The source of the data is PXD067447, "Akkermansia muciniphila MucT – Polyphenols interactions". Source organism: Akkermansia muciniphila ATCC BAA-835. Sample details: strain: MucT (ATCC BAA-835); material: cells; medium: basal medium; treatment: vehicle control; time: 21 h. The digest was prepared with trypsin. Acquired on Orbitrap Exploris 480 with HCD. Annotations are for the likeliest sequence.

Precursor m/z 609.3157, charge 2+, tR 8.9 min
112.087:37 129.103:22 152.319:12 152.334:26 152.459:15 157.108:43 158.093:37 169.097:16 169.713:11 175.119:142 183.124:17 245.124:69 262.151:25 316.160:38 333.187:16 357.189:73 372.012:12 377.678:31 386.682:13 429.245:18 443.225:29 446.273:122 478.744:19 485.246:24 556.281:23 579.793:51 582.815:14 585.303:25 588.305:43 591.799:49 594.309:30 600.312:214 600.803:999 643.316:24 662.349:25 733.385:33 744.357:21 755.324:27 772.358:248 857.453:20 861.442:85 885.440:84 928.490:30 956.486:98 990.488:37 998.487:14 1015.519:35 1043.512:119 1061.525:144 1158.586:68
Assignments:
- y1, 175.12
- y2, 262.15
- y3, 333.19
- y4, 446.27
- y6, 662.35
- y7, 733.39
- y8, 861.44
- y9, 990.49
- y10, 1061.53
- b3, 357.19
- b4, 485.25
- b5, 556.28
- b6, 643.32
- b7, 772.36
- b7^2, 386.68
- b8, 885.44
- b8^2, 443.23
- b9, 956.49
- b9^2, 478.74
- b10, 1043.51
- y1-H2O, 157.11
- y1-NH3, 158.09
- y2-NH3, 245.12
- y3-NH3, 316.16
- y4-NH3, 429.25
- b7-NH3, 755.32
- b7-H2O^2, 377.68
- a8, 857.45
- a9, 928.49
- a10, 1015.52
- p-H2O^2, 600.31
- p-NH3^2, 600.80
- immonium R-NH3, 112.09
Ranking:
#1 RAEQASELASR [confident, 99%]
Modified residues: none
Chemical formula: C48H84N18O19
Calculated mass: 1216.6160 Da
Mass error: +0.7 ppm
Intensity explained: 87%
Bonds covered: 10 of 10
Protein's organism: Akkermansia muciniphila
Precursor neutral mass: 1216.617 Da
Order not fixed by the main ion series: none